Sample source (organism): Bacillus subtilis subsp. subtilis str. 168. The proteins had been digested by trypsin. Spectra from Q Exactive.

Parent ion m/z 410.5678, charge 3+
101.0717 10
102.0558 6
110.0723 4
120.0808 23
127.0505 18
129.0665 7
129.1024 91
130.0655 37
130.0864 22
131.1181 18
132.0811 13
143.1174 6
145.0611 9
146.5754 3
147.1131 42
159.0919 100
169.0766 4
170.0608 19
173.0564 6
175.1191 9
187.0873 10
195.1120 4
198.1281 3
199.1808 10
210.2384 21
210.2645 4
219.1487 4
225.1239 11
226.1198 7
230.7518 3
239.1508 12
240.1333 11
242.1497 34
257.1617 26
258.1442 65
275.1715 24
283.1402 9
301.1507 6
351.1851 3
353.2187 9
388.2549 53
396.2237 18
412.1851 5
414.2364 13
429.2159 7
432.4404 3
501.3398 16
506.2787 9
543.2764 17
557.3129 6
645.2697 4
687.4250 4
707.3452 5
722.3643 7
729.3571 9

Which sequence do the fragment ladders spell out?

The uncharged mass of the precursor at m/z 410.5678 (3+) is 1228.682 Da.

Beginning at water plus a proton (19.018), read the y ions from the C-terminus:
y1 147.1131: +128.0953 = K
y2 275.1715: +128.0584 = Q
y3 388.2549: +113.0834 = L/I
y4 501.3398: +113.0849 = L/I
y5 687.4250: +186.0852 = W
Gap between the last y ion and the whole peptide (MH+): 542.26 = residues left unassigned

Series: b; read from: N-terminus; start: a proton (1.007):
b2 173.0564: +172.0491 = a gap consistent with D + G
b3 301.1507: +128.0943 = K
b4 414.2364: +113.0857 = L/I
b5 543.2764: +129.0400 = E
b6 729.3571: +186.0807 = W

Combined: (172.0491 Da)KLEWLLQK. These steps give only the mass of each gap. L stands for leucine or isoleucine, which have the same mass.

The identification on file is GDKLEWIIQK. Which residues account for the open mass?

Gap 172.0491 -> GD (172.048)
Total: 1228.682 Da calculated, 1228.682 Da from the precursor.

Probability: 0.99
Annotated peaks:
imm(Q): 101.0717
imm(E): 102.0558
y1-18: 129.1024
y1-17: 130.0864
a2: 145.0611
y1: 147.1131
imm(W): 159.0919
b2: 173.0564
internal-IQ: 242.1497
y2-18: 257.1617
y2-17: 258.1442
y2: 275.1715
b3-18: 283.1402
b3: 301.1507
y8^3+: 353.2187
y3: 388.2549
b4-18: 396.2237
b4: 414.2364
internal-LEW: 429.2159
y4: 501.3398
b5: 543.2764
y5: 687.4250
b6: 729.3571